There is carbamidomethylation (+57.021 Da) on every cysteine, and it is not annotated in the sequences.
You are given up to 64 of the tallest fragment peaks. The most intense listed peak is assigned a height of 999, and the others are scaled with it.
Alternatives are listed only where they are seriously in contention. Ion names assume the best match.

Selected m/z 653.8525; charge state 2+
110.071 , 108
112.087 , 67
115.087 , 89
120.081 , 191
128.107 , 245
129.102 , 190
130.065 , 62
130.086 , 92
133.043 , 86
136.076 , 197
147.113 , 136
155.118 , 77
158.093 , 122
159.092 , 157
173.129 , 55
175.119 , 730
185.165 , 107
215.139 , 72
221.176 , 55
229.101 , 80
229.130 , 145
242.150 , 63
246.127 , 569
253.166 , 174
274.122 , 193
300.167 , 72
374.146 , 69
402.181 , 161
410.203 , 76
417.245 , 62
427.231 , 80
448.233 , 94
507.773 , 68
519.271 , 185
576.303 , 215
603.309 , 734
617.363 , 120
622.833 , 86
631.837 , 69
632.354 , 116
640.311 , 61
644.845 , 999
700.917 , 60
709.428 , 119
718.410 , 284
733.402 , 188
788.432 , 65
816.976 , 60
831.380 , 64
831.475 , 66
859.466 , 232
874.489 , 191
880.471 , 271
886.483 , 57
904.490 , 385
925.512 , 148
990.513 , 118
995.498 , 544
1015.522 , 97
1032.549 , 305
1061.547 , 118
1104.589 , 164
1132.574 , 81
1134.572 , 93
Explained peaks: p-H2O++ (644.85) | y1 (175.12) | y9 (995.50) | y8 (880.47) | a1 (128.11) | b7 (859.47) | y10++ (576.30) | internal AMA (274.12) | F immonium (120.08) | y7 (733.40) | y5 (519.27) | a10 (1104.59) | y2-NH3 (229.13) | y1-NH3 (158.09) | b8 (990.51) | b9 (1061.55) | y6 (632.35) | y4 (448.23) | y10-NH3 (1134.57) | b10 (1132.57) | b3 (427.23) | b3-NH3 (410.20) | internal TL (215.14) | y3-NH3 (300.17) | R-NH3 immonium (112.09) | a7 (831.48) | b6 (788.43)
Best match: (+42.01)-LRDFTLAMAAR (confident)
PTMs: acetylation on the N-terminus | Elemental formula: C57H95N17O16S | Explained intensity: 50% | Protein's organism: Homo sapiens | Order taken from the database: none

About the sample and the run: Source organism: Homo sapiens. Sample conditions: clinical group: histologically normal; time: adult; material: testis; extract: SDS-PAGE gel protein fractionation; method: gel fractionation, LTQ Orbitrap Elite; fraction: 13. The digestion used trypsin. The data were collected using HCD fragmentation.